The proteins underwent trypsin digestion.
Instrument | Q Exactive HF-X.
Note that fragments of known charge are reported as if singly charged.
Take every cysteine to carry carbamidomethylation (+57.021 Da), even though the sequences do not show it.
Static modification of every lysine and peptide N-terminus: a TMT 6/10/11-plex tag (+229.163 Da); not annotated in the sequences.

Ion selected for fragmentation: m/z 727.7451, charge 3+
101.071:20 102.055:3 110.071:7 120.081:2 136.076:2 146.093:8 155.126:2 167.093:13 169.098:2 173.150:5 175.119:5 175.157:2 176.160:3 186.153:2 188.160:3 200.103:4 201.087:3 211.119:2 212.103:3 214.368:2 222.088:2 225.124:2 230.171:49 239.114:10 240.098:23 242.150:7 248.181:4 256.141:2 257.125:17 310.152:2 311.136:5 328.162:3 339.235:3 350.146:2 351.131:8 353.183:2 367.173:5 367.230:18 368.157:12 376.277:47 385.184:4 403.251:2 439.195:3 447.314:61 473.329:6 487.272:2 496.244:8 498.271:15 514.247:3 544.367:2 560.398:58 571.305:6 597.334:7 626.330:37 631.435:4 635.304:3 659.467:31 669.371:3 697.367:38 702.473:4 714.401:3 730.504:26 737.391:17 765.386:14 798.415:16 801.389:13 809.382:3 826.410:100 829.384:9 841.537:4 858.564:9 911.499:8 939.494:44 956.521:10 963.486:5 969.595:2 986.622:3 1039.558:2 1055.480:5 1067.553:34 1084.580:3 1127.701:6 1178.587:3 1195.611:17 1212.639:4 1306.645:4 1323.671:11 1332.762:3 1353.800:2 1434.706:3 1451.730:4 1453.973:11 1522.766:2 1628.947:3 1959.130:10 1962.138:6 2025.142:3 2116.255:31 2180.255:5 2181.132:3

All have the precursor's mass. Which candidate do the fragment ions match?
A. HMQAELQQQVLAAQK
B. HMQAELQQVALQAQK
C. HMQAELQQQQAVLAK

C, which is HMQAELQQQQAVLAK.

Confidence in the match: very strong, 99%
Annotated peaks:
| m/z | ion |
|---|---|
| 376.277 | y1 |
| 447.314 | y2 |
| 560.398 | y3 |
| 659.467 | y4 |
| 730.504 | y5 |
| 858.564 | y6 |
| 986.622 | y7 |
| 367.230 | b1 |
| 498.271 | b2 |
| 626.330 | b3 |
| 697.367 | b4 |
| 826.410 | b5 |
| 939.494 | b6 |
| 1067.553 | b7 |
| 1195.611 | b8 |
| 1323.671 | b9 |
| 1451.730 | b10 |
| 1522.766 | b11 |
| 841.537 | y6-NH3 |
| 969.595 | y7-NH3 |
| 809.382 | b5-NH3 |
| 1178.587 | b8-NH3 |
| 1306.645 | b9-NH3 |
| 1434.706 | b10-NH3 |
| 339.235 | a1 |
| 669.371 | a4 |
| 798.415 | a5 |
| 911.499 | a6 |
| 1039.558 | a7 |
| 200.103 | QA internal |
| 201.087 | AE internal |
| 242.150 | LQ internal |
| 257.125 | QQ internal |
| 328.162 | QQA internal |
| 385.184 | QQQ internal |
| 101.071 | imm(Q) |
| 102.055 | imm(E) |
| 110.071 | imm(H) |
| 230.171 | tag ion |